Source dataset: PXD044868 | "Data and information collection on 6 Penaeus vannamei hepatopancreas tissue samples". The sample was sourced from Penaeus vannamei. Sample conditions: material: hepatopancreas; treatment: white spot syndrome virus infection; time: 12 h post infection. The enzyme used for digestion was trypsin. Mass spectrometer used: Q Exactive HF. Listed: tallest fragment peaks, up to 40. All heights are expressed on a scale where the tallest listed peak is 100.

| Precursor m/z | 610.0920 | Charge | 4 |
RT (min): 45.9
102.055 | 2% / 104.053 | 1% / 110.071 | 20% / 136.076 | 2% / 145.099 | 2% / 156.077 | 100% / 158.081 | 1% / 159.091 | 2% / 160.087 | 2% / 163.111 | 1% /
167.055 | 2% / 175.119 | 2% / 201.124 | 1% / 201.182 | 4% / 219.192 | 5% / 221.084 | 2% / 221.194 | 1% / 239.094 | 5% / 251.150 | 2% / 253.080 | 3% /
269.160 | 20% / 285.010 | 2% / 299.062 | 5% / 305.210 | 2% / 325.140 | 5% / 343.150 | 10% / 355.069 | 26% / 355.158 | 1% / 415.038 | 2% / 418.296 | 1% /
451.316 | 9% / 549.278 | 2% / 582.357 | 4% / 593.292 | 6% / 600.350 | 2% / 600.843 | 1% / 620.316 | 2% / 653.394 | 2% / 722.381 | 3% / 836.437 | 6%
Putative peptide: (+304.21)-EDAFK(+304.21)EDIDIAMK(+304.21)
Certainty: 90%
Also possible: none in contention
Precursor error: +2.1 ppm; Intensity explained: 13%; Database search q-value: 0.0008; Stretches of unproven order: E1-D2, F4-K5, E6-D7, I8-D9
Annotation: 102.055 (immonium E), 104.053 (immonium M), 305.210 (whole tag), 451.316 (y_1), 549.278 (b_2), 582.357 (y_2), 600.350 (b_5++), 620.316 (b_3), 653.394 (y_3), 722.381 (b_7++), 836.437 (b_9++)